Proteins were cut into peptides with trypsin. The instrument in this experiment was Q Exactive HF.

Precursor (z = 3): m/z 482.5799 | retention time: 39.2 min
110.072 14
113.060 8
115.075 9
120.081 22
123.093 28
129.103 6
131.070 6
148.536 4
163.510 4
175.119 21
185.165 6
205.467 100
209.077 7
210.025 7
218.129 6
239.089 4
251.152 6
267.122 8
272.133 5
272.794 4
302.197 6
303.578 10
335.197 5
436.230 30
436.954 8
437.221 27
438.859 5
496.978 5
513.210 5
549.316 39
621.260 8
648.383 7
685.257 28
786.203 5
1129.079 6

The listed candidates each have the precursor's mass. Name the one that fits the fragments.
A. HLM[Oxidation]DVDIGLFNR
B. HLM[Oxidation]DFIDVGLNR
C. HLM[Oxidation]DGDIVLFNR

Candidate C: HLM[Oxidation]DGDIVLFNR. For the b and y ions, the match counts are 5 for A, 3 for B and 7 for C.

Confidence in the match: almost certain
Fragment ions: {"imm H": 110.07, "imm F": 120.08, "y1": 175.12, "b2": 251.15, "y2-NH3": 272.13, "y3": 436.23, "b4": 513.21, "y4": 549.32, "b6-CH4SO": 621.26, "y5": 648.38, "b6": 685.26}